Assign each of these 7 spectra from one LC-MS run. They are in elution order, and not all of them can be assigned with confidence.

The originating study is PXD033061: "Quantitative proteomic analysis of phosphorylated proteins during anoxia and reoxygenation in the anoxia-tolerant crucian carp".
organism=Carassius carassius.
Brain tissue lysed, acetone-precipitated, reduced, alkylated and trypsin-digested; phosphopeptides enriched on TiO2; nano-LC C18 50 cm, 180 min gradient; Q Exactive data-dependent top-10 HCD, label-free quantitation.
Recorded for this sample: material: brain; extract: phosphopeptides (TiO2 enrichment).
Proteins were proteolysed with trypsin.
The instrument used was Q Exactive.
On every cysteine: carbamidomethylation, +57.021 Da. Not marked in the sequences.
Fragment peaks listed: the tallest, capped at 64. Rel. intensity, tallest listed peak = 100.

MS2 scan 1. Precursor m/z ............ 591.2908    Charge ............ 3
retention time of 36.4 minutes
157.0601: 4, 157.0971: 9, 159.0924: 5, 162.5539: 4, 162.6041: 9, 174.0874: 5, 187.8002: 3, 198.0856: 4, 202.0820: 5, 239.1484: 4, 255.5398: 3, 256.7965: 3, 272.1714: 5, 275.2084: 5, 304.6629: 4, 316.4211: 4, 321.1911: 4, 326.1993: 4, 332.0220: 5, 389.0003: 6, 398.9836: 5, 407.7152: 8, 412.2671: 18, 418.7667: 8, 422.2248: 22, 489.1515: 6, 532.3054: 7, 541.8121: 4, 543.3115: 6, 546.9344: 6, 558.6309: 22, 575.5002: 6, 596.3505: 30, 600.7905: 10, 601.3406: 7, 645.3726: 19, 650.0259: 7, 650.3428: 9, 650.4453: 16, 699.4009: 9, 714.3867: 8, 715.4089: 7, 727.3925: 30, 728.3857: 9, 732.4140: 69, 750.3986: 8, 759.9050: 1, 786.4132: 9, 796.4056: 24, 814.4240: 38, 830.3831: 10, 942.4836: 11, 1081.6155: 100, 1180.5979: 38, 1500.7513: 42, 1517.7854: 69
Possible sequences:
1) GVVRPSMSQSMS[+79.9663]GLKK (highly likely)
Calculated monoisotopic mass: 1770.8522 Da | Precursor error: -0.9 ppm
Fragment annotation:
157.0601: 4 "n/a", 157.0971: 9 "b2", 159.0924: 5 "n/a", 162.5539: 4 "n/a", 162.6041: 9 "n/a", 174.0874: 5 "n/a", 187.8002: 3 "n/a", 198.0856: 4 "n/a", 202.0820: 5 "n/a", 239.1484: 4 "n/a", 255.5398: 3 "n/a", 256.7965: 3 "n/a", 272.1714: 5 "n/a", 275.2084: 5 "y2", 304.6629: 4 "n/a", 316.4211: 4 "n/a", 321.1911: 4 "n/a", 326.1993: 4 "n/a", 332.0220: 5 "n/a", 389.0003: 6 "n/a", 398.9836: 5 "n/a", 407.7152: 8 "b8²⁺", 412.2671: 18 "b4", 418.7667: 8 "n/a", 422.2248: 22 "n/a", 489.1515: 6 "n/a", 532.3054: 7 "n/a", 541.8121: 4 "n/a", 543.3115: 6 "n/a", 546.9344: 6 "n/a", 558.6309: 22 "precursor-H3PO4³⁺", 575.5002: 6 "n/a", 596.3505: 30 "b6", 600.7905: 10 "n/a", 601.3406: 7 "n/a", 645.3726: 19 "y6-H3PO4", 650.0259: 7 "n/a", 650.3428: 9 "n/a", 650.4453: 16 "n/a", 699.4009: 9 "a7", 714.3867: 8 "n/a", 715.4089: 7 "n/a", 727.3925: 30 "b7", 728.3857: 9 "n/a", 732.4140: 69 "y7-H3PO4", 750.3986: 8 "n/a", 759.9050: 1 "n/a", 786.4132: 9 "n/a", 796.4056: 24 "b8-H2O", 814.4240: 38 "b8", 830.3831: 10 "y7", 942.4836: 11 "b9", 1081.6155: 100 "n/a", 1180.5979: 38 "n/a", 1500.7513: 42 "n/a", 1517.7854: 69 "y14-H3PO4"

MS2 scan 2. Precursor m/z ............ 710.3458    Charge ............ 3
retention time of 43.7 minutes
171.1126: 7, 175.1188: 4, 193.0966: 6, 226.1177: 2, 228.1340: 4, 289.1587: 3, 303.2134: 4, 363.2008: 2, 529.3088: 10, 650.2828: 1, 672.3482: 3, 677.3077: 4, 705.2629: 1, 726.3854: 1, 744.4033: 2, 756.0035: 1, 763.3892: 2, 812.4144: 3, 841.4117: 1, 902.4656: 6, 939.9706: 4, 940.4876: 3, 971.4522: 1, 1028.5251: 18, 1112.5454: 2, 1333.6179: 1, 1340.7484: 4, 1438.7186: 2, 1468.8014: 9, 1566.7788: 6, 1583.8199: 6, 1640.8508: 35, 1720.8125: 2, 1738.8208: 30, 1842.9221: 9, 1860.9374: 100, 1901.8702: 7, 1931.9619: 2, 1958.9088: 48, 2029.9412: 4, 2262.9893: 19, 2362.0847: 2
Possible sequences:
1) AVGYGDQTMLVQRT[+79.9663]PEKR (highly likely)
2) AVGYGDQT[+79.9663]MLVQRTPEKR (less likely)
The doubt is over which residue is modified.
Calculated monoisotopic mass: 2128.0136 Da | Precursor error: +0.9 ppm | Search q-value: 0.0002
Fragment annotation (best match):
171.1126: 7 "b2", 175.1188: 4 "y1", 193.0966: 6 "n/a", 226.1177: 2 "n/a", 228.1340: 4 "b3", 289.1587: 3 "n/a", 303.2134: 4 "y2", 363.2008: 2 "n/a", 529.3088: 10 "y4", 650.2828: 1 "n/a", 672.3482: 3 "n/a", 677.3077: 4 "n/a", 705.2629: 1 "n/a", 726.3854: 1 "n/a", 744.4033: 2 "n/a", 756.0035: 1 "n/a", 763.3892: 2 "n/a", 812.4144: 3 "n/a", 841.4117: 1 "y13²⁺", 902.4656: 6 "y15-H3PO4²⁺", 939.9706: 4 "n/a", 940.4876: 3 "n/a", 971.4522: 1 "y16-NH3²⁺", 1028.5251: 18 "n/a", 1112.5454: 2 "n/a", 1333.6179: 1 "n/a", 1340.7484: 4 "y11-H3PO4", 1438.7186: 2 "y11", 1468.8014: 9 "y12-H3PO4", 1566.7788: 6 "y12", 1583.8199: 6 "y13-H3PO4", 1640.8508: 35 "y14-H3PO4", 1720.8125: 2 "y14-H2O", 1738.8208: 30 "y14", 1842.9221: 9 "n/a", 1860.9374: 100 "y16-H3PO4", 1901.8702: 7 "n/a", 1931.9619: 2 "n/a", 1958.9088: 48 "y16", 2029.9412: 4 "n/a", 2262.9893: 19 "n/a", 2362.0847: 2 "n/a"

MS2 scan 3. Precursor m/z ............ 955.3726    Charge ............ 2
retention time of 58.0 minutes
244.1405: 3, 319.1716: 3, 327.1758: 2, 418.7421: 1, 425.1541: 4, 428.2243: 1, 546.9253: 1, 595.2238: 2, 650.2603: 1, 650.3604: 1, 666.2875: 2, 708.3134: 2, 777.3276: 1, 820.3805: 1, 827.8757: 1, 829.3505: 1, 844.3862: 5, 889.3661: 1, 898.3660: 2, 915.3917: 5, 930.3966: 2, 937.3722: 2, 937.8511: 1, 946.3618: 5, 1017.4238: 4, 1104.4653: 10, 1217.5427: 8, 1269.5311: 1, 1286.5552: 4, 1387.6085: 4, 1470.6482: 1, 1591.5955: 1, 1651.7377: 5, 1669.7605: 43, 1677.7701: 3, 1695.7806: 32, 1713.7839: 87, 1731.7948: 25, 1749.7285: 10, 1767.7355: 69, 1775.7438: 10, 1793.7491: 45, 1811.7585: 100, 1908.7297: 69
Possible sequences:
1) SRT[+79.9663]TS[+79.9663]LSSTYSMEGSR (about even)
2) S[+79.9663]RTTS[+79.9663]LSSTYSMEGSR (less likely)
The doubt is over which residue is modified.
Fragment annotation (best match):
244.1405: 3 "b2", 319.1716: 3 "y3", 327.1758: 2 "b3-H3PO4", 418.7421: 1 "n/a", 425.1541: 4 "b3", 428.2243: 1 "b4-H3PO4", 546.9253: 1 "n/a", 595.2238: 2 "b5-H3PO4", 650.2603: 1 "n/a", 650.3604: 1 "n/a", 666.2875: 2 "y6", 708.3134: 2 "b6-H3PO4", 777.3276: 1 "n/a", 820.3805: 1 "n/a", 827.8757: 1 "n/a", 829.3505: 1 "y7", 844.3862: 5 "n/a", 889.3661: 1 "n/a", 898.3660: 2 "n/a", 915.3917: 5 "n/a", 930.3966: 2 "y8", 937.3722: 2 "n/a", 937.8511: 1 "n/a", 946.3618: 5 "precursor-H2O²⁺", 1017.4238: 4 "y9", 1104.4653: 10 "y10", 1217.5427: 8 "y11", 1269.5311: 1 "n/a", 1286.5552: 4 "y12-H3PO4", 1387.6085: 4 "y13-H3PO4", 1470.6482: 1 "n/a", 1591.5955: 1 "n/a", 1651.7377: 5 "n/a", 1669.7605: 43 "n/a", 1677.7701: 3 "n/a", 1695.7806: 32 "n/a", 1713.7839: 87 "n/a", 1731.7948: 25 "n/a", 1749.7285: 10 "n/a", 1767.7355: 69 "n/a", 1775.7438: 10 "n/a", 1793.7491: 45 "n/a", 1811.7585: 100 "n/a", 1908.7297: 69 "n/a"

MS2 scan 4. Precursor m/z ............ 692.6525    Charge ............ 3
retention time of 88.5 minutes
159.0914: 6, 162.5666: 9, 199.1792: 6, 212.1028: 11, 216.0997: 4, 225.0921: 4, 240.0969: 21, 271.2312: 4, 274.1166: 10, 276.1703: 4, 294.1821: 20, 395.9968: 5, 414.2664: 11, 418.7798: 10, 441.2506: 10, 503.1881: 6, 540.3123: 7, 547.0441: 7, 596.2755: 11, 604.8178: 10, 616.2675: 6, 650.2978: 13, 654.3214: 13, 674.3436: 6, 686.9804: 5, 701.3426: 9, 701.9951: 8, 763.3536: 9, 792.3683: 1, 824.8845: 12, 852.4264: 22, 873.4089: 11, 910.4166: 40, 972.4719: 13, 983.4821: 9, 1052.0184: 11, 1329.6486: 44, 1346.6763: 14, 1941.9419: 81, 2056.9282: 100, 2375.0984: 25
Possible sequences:
1) QQGNSVSS[+79.9663]PKDNVDVFFK (about even)
2) QQGNS[+79.9663]VSSPKDNVDVFFK (less likely)
3) QQGNSVS[+79.9663]SPKDNVDVFFK (less likely)
The doubt is over which residue is modified.
Fragment annotation (best match):
159.0914: 6 "n/a", 162.5666: 9 "n/a", 199.1792: 6 "n/a", 212.1028: 11 "n/a", 216.0997: 4 "n/a", 225.0921: 4 "n/a", 240.0969: 21 "b2-NH3", 271.2312: 4 "n/a", 274.1166: 10 "n/a", 276.1703: 4 "y2-H2O", 294.1821: 20 "y2", 395.9968: 5 "n/a", 414.2664: 11 "n/a", 418.7798: 10 "n/a", 441.2506: 10 "y3", 503.1881: 6 "n/a", 540.3123: 7 "y4", 547.0441: 7 "n/a", 596.2755: 11 "b6-H2O", 604.8178: 10 "y10²⁺", 616.2675: 6 "n/a", 650.2978: 13 "n/a", 654.3214: 13 "n/a", 674.3436: 6 "n/a", 686.9804: 5 "precursor-NH3³⁺", 701.3426: 9 "n/a", 701.9951: 8 "n/a", 763.3536: 9 "n/a", 792.3683: 1 "n/a", 824.8845: 12 "y14²⁺", 852.4264: 22 "n/a", 873.4089: 11 "n/a", 910.4166: 40 "y16²⁺", 972.4719: 13 "n/a", 983.4821: 9 "y8", 1052.0184: 11 "n/a", 1329.6486: 44 "n/a", 1346.6763: 14 "n/a", 1941.9419: 81 "n/a", 2056.9282: 100 "n/a", 2375.0984: 25 "n/a"

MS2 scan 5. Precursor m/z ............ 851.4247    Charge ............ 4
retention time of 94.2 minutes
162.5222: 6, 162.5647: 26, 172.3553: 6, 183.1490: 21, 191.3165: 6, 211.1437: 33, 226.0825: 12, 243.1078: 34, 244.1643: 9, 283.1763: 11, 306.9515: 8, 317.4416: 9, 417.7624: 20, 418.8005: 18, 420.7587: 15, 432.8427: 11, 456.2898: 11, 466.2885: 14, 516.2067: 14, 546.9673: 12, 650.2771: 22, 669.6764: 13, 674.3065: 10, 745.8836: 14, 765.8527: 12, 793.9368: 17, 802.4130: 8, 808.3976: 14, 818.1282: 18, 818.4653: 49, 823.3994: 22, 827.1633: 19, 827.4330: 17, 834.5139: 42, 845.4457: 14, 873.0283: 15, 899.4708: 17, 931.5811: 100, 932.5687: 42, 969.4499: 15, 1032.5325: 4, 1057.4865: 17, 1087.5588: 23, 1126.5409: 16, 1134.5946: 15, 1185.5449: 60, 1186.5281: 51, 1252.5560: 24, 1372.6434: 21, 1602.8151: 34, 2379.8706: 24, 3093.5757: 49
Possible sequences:
1) LPPGKPSAGDVNRPFS[+79.9663]PPVHSSS[+79.9663]PPPLAPLAR (less likely)
2) LPPGKPSAGDVNRPFSPPVHS[+79.9663]SS[+79.9663]PPPLAPLAR (less likely)
3) LPPGKPSAGDVNRPFS[+79.9663]PPVHS[+79.9663]SSPPPLAPLAR (less likely)
The doubt is over which residue is modified.
Fragment annotation (best match):
162.5222: 6 "n/a", 162.5647: 26 "n/a", 172.3553: 6 "n/a", 183.1490: 21 "a2", 191.3165: 6 "n/a", 211.1437: 33 "b2", 226.0825: 12 "n/a", 243.1078: 34 "n/a", 244.1643: 9 "n/a", 283.1763: 11 "internal PGK", 306.9515: 8 "n/a", 317.4416: 9 "n/a", 417.7624: 20 "y8²⁺", 418.8005: 18 "n/a", 420.7587: 15 "n/a", 432.8427: 11 "n/a", 456.2898: 11 "y4", 466.2885: 14 "y9²⁺", 516.2067: 14 "n/a", 546.9673: 12 "n/a", 650.2771: 22 "n/a", 669.6764: 13 "n/a", 674.3065: 10 "n/a", 745.8836: 14 "y14-H2O²⁺", 765.8527: 12 "n/a", 793.9368: 17 "n/a", 802.4130: 8 "n/a", 808.3976: 14 "n/a", 818.1282: 18 "n/a", 818.4653: 49 "n/a", 823.3994: 22 "n/a", 827.1633: 19 "n/a", 827.4330: 17 "n/a", 834.5139: 42 "y8", 845.4457: 14 "n/a", 873.0283: 15 "n/a", 899.4708: 17 "n/a", 931.5811: 100 "y9", 932.5687: 42 "n/a", 969.4499: 15 "n/a", 1032.5325: 4 "n/a", 1057.4865: 17 "y19²⁺", 1087.5588: 23 "n/a", 1126.5409: 16 "y20-H2O²⁺", 1134.5946: 15 "n/a", 1185.5449: 60 "n/a", 1186.5281: 51 "n/a", 1252.5560: 24 "n/a", 1372.6434: 21 "n/a", 1602.8151: 34 "b16-H3PO4", 2379.8706: 24 "n/a", 3093.5757: 49 "n/a"

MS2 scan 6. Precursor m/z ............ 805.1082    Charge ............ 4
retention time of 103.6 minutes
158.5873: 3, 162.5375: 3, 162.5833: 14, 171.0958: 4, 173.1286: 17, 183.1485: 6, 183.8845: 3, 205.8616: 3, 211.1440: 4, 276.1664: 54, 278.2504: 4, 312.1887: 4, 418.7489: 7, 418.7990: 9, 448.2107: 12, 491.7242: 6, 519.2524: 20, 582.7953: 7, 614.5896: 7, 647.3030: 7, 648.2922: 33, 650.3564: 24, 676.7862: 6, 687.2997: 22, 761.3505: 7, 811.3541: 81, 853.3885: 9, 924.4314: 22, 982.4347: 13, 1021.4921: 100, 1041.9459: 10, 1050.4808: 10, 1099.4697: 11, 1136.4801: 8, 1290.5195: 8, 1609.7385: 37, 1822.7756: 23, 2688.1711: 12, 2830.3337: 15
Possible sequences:
1) SLSHTHSYS[+79.9663]PITVESDFNNPLYEAGDTR (less likely)
2) S[+79.9663]LSHTHSYSPITVESDFNNPLYEAGDTR (less likely)
3) SLSHTHS[+79.9663]YSPITVESDFNNPLYEAGDTR (less likely)
4) SLS[+79.9663]HTHSYSPITVESDFNNPLYEAGDTR (less likely)
The doubt is over which residue is modified.
Fragment annotation (best match):
158.5873: 3 "n/a", 162.5375: 3 "n/a", 162.5833: 14 "n/a", 171.0958: 4 "n/a", 173.1286: 17 "a2", 183.1485: 6 "internal PI-CO", 183.8845: 3 "n/a", 205.8616: 3 "n/a", 211.1440: 4 "internal PI", 276.1664: 54 "y2", 278.2504: 4 "n/a", 312.1887: 4 "internal PIT", 418.7489: 7 "n/a", 418.7990: 9 "n/a", 448.2107: 12 "y4", 491.7242: 6 "b9-H3PO4²⁺", 519.2524: 20 "y5", 582.7953: 7 "n/a", 614.5896: 7 "n/a", 647.3030: 7 "b12-H3PO4²⁺", 648.2922: 33 "y6", 650.3564: 24 "n/a", 676.7862: 6 "n/a", 687.2997: 22 "b12-H2O²⁺", 761.3505: 7 "n/a", 811.3541: 81 "y7", 853.3885: 9 "n/a", 924.4314: 22 "y8", 982.4347: 13 "b9-H3PO4", 1021.4921: 100 "y9", 1041.9459: 10 "b18²⁺", 1050.4808: 10 "n/a", 1099.4697: 11 "n/a", 1136.4801: 8 "n/a", 1290.5195: 8 "n/a", 1609.7385: 37 "n/a", 1822.7756: 23 "n/a", 2688.1711: 12 "n/a", 2830.3337: 15 "n/a"

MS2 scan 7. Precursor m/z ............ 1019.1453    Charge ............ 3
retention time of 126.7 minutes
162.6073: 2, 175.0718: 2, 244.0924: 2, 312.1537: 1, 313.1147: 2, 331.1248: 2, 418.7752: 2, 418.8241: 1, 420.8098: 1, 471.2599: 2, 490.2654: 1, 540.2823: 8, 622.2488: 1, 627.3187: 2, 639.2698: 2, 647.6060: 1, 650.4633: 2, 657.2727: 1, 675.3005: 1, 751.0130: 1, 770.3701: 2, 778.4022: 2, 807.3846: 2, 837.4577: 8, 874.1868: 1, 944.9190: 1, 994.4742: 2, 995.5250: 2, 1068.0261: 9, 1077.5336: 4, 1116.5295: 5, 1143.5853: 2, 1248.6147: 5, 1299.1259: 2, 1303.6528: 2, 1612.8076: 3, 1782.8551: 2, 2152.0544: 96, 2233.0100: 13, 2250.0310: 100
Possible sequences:
1) SSSSLSSGLPPLYS[+79.9663]PVNFCGTPLHQSQK (highly likely)
Calculated monoisotopic mass: 3054.4158 Da | Precursor error: -0.6 ppm
Fragment annotation:
162.6073: 2 "n/a", 175.0718: 2 "b2", 244.0924: 2 "b3-H2O", 312.1537: 1 "n/a", 313.1147: 2 "n/a", 331.1248: 2 "b4-H2O", 418.7752: 2 "n/a", 418.8241: 1 "n/a", 420.8098: 1 "n/a", 471.2599: 2 "internal PPLY", 490.2654: 1 "y4", 540.2823: 8 "n/a", 622.2488: 1 "n/a", 627.3187: 2 "y5", 639.2698: 2 "n/a", 647.6060: 1 "n/a", 650.4633: 2 "n/a", 657.2727: 1 "n/a", 675.3005: 1 "b8-H2O", 751.0130: 1 "n/a", 770.3701: 2 "n/a", 778.4022: 2 "n/a", 807.3846: 2 "n/a", 837.4577: 8 "y7", 874.1868: 1 "n/a", 944.9190: 1 "n/a", 994.4742: 2 "n/a", 995.5250: 2 "y9", 1068.0261: 9 "n/a", 1077.5336: 4 "n/a", 1116.5295: 5 "y19-H2O²⁺", 1143.5853: 2 "n/a", 1248.6147: 5 "y23-H3PO4²⁺", 1299.1259: 2 "n/a", 1303.6528: 2 "n/a", 1612.8076: 3 "y14", 1782.8551: 2 "n/a", 2152.0544: 96 "y19-H3PO4", 2233.0100: 13 "y19-NH3", 2250.0310: 100 "y19"